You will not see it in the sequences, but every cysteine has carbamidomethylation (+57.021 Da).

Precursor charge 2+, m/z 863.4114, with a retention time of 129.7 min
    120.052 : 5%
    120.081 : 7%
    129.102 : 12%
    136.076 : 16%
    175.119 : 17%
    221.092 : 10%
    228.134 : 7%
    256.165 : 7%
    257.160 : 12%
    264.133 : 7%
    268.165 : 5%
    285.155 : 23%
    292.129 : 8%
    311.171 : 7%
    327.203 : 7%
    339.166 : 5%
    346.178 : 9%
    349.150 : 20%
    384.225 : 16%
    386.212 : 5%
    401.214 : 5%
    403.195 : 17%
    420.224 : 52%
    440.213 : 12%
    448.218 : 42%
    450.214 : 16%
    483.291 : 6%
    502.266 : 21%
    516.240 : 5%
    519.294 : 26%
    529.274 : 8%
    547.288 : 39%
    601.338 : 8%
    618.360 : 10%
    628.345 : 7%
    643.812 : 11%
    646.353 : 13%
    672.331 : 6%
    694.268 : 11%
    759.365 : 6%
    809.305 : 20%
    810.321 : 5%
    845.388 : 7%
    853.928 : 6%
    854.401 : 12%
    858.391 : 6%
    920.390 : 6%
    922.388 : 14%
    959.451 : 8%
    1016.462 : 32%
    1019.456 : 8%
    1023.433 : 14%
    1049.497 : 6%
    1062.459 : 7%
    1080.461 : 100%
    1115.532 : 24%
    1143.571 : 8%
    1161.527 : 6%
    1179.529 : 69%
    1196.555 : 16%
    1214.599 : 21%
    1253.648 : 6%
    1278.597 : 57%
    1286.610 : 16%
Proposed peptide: YGAGVVVGTIDEDGM(+15.99)AR
P(correct): 99%
Also possible: none found
PTMs: oxidation on M15
Calculated mass: 1724.8039 Da
Precursor error: +2.5 ppm
Share of listed intensity explained: 73%
Cleavages seen: 11 of 16
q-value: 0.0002
Precursor neutral mass: 1724.808 Da
Order not shown by the fragments: Y1-G2, D11-D13, G14-A16
Peak annotations:
    120.052 : 5% [unassigned]
    120.081 : 7% [unassigned]
    129.102 : 12% [unassigned]
    136.076 : 16% [imm Y]
    175.119 : 17% [y(1)]
    221.092 : 10% [b(2)]
    228.134 : 7% [internal AGV]
    256.165 : 7% [internal GVV]
    257.160 : 12% [unassigned]
    264.133 : 7% [a(3)]
    268.165 : 5% [unassigned]
    285.155 : 23% [internal GAGV]
    292.129 : 8% [b(3)]
    311.171 : 7% [unassigned]
    327.203 : 7% [internal AGVV]
    339.166 : 5% [unassigned]
    346.178 : 9% [unassigned]
    349.150 : 20% [b(4)]
    384.225 : 16% [unassigned]
    386.212 : 5% [y(4)-CH4SO]
    401.214 : 5% [unassigned]
    403.195 : 17% [unassigned]
    420.224 : 52% [a(5)]
    440.213 : 12% [unassigned]
    448.218 : 42% [b(5)]
    450.214 : 16% [y(4)]
    483.291 : 6% [unassigned]
    502.266 : 21% [unassigned]
    516.240 : 5% [unassigned]
    519.294 : 26% [a(6)]
    529.274 : 8% [b(6)-H2O]
    547.288 : 39% [b(6)]
    601.338 : 8% [unassigned]
    618.360 : 10% [a(7)]
    628.345 : 7% [b(7)-H2O]
    643.812 : 11% [unassigned]
    646.353 : 13% [b(7)]
    672.331 : 6% [unassigned]
    694.268 : 11% [unassigned]
    759.365 : 6% [unassigned]
    809.305 : 20% [y(7)]
    810.321 : 5% [unassigned]
    845.388 : 7% [unassigned]
    853.928 : 6% [unassigned]
    854.401 : 12% [prec-H2O++]
    858.391 : 6% [y(8)-CH4SO]
    920.390 : 6% [unassigned]
    922.388 : 14% [y(8)]
    959.451 : 8% [unassigned]
    1016.462 : 32% [y(10)-CH4SO]
    1019.456 : 8% [unassigned]
    1023.433 : 14% [y(9)]
    1049.497 : 6% [unassigned]
    1062.459 : 7% [y(10)-H2O]
    1080.461 : 100% [y(10)]
    1115.532 : 24% [y(11)-CH4SO]
    1143.571 : 8% [b(12)-H2O]
    1161.527 : 6% [y(11)-H2O]
    1179.529 : 69% [y(11)]
    1196.555 : 16% [unassigned]
    1214.599 : 21% [y(12)-CH4SO]
    1253.648 : 6% [unassigned]
    1278.597 : 57% [y(12)]
    1286.610 : 16% [unassigned]

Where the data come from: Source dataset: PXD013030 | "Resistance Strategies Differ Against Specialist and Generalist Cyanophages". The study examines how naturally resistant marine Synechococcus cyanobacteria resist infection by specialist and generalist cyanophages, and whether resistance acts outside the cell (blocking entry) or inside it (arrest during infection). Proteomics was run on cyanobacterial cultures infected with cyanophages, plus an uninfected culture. Protease for the digest: trypsin. The measurements used Q Exactive as the mass spectrometer and HCD for fragmentation.